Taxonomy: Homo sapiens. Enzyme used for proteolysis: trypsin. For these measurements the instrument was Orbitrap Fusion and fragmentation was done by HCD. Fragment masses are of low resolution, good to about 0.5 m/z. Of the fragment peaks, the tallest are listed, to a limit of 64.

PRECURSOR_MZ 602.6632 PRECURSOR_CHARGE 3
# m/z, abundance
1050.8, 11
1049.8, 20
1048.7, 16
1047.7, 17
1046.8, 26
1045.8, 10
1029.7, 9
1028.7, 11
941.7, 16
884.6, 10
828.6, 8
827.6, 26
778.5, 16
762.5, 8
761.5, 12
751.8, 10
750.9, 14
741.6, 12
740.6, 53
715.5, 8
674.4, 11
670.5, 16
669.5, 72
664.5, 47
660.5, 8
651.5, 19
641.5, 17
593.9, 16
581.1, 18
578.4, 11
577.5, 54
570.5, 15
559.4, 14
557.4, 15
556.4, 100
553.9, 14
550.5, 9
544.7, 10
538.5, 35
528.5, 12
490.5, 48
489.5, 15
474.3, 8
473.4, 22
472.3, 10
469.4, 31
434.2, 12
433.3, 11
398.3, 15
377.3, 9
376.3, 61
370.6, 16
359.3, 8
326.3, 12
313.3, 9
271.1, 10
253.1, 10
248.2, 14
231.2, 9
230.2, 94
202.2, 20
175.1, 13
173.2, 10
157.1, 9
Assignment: [+229.1629]-PAASIASGGSNSSNK[+229.1629]
Match probability: 99%
Share of listed intensity explained: 59%; Bonds covered: 11 of 14; Protein's organism: Homo sapiens; Precursor neutral mass: 1804.968 Da; Order not shown by the fragments: P1-A2, I5-S7
Assignments: y1-NH3 359.3; y1 376.3; y1 isotope 377.3; b2 398.3; y6++ 433.3; b3 469.4; y2-NH3 473.4; y2-NH3 isotope 474.3; y2 490.5; a4 528.5; b4-H2O 538.5; b4 556.4; b4 isotope 557.4; y3-H2O 559.4; y3 577.5; y3 isotope 578.4; a5 641.5; b5-H2O 651.5; y4 664.5; b5 or y12++ 669.5; b6 or y14++ 740.6; y5-NH3 761.5; y5 778.5; b7 827.6; b7 isotope 828.6; b8 884.6; b9 941.7; b10 1028.7